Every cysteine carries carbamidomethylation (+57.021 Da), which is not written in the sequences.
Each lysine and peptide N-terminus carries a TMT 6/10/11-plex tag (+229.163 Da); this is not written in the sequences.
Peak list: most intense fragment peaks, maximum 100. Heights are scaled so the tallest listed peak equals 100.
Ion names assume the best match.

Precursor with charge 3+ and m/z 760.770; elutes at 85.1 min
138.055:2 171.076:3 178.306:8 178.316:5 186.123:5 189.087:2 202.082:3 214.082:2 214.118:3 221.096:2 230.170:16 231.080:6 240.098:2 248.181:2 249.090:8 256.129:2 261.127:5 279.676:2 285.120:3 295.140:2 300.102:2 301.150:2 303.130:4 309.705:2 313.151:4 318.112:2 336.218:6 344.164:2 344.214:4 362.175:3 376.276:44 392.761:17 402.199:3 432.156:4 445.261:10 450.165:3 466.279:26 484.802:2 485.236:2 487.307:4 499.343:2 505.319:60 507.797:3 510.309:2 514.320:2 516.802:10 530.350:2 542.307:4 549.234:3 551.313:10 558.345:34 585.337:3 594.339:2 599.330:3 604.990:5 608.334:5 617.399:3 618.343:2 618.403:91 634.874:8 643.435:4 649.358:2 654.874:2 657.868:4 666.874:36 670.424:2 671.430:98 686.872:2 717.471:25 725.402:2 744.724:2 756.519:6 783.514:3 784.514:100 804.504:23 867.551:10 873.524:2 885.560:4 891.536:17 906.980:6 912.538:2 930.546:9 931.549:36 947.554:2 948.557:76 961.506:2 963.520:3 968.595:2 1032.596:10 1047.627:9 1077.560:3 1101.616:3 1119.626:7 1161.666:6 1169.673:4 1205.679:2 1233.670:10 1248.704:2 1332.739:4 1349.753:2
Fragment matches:
* 376.276 = y1 +K
* 505.319 = y2 +E
* 618.403 = y3 +I
* 309.705 = y3++
* 717.471 = y4 +V
* 804.504 = y5 +S
* 891.536 = y6 +S
* 948.557 = y7 +G
* 1047.627 = y8 +V
* 1161.666 = y9 +N
* 1248.704 = y10 +S
* 1349.753 = y11 +T
* 344.214 = b1 +N
* 445.261 = b2 +T
* 558.345 = b3 +L
* 671.430 = b4 +L
* 784.514 = b5 +I
* 931.549 = b6 +M(ox)
* 1032.596 = b7 +T
* 1119.626 = b8 +S
* 1233.670 = b9 +N
* 1332.739 = b10 +V
* 487.307 = y2-H2O
* 873.524 = y6-H2O
* 930.546 = y7-H2O
* 867.551 = b6-CH4SO
* 968.595 = b7-CH4SO
* 1101.616 = b8-H2O
* 1169.673 = b9-CH4SO
* 530.350 = a3
* 643.435 = a4
* 756.519 = a5
* 1205.679 = a9
* 171.076 = internal TS-H2O
* 186.123 = internal NV-CO
* 189.087 = internal TS
* 202.082 = internal SN
* 214.118 = internal NV
* 221.096 = internal M(ox)T-CO
* 231.080 = internal M(ox)T-H2O
* 249.090 = internal M(ox)T
* 261.127 = internal IM(ox)
* 285.120 = internal TSN-H2O
* 301.150 = internal SNV
* 303.130 = internal TSN
* 344.164 = internal IM(ox)T-H2O
* 362.175 = internal IM(ox)T
* 402.199 = internal TSNV
* 450.165 = internal M(ox)TSN
* 230.170 = intact tag
ID: NTLLIM(ox)TSNVGSSVIEK (confident)
Mods: oxidation on M6; Formula: C93[13C]8H176N22[15N]2O32S; Explained intensity: 77%; Cleavages seen: 16 of 16; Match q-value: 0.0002; Observed mass: 2279.288 Da

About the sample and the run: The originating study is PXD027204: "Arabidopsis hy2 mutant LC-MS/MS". The sample was sourced from Arabidopsis thaliana. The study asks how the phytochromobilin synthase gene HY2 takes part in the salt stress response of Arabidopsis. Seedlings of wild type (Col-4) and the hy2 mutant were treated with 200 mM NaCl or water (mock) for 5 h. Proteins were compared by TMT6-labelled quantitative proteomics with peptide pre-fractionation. Conditions of this sample: strain: Col-4; material: seedlings; genotype: wild type; medium: half-strength Murashige and Skoog, 1% sucrose, agar; fraction: 5. Protein cleavage by trypsin. MS instrument: Orbitrap Fusion Lumos | fragmentation: HCD.